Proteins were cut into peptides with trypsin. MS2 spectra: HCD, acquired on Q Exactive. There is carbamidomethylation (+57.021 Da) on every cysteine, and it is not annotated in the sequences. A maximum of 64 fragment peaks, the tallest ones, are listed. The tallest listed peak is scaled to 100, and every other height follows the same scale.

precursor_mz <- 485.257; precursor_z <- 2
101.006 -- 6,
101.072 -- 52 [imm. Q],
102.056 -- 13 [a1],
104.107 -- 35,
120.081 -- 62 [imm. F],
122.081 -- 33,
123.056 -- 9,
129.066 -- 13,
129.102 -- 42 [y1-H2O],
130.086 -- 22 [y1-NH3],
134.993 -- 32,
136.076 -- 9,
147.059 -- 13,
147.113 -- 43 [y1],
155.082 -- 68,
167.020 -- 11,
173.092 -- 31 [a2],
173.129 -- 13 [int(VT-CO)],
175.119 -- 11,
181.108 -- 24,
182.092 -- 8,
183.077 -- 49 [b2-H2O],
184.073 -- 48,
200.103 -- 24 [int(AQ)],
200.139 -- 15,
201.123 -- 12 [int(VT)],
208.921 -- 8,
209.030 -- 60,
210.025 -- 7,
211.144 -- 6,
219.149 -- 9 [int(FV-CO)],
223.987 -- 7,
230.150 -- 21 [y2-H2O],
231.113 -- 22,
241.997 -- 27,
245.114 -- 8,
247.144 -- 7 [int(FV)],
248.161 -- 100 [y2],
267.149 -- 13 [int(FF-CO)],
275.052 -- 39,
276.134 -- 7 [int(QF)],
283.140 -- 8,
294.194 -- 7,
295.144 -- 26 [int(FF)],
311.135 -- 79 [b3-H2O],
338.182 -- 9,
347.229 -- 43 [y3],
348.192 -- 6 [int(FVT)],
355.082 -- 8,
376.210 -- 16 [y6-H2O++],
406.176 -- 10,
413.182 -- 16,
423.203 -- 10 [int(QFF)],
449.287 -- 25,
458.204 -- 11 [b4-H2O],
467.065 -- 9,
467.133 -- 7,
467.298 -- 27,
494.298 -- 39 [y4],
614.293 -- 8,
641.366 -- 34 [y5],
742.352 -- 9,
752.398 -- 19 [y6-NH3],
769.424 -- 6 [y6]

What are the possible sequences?
EAQFFVTK
Probability correct: 0.99
Competing matches: none close

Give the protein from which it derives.
Ig-like domain-containing protein (A0A1I8I158), residues 318 to 325 (other genes whose proteins hold it: 2).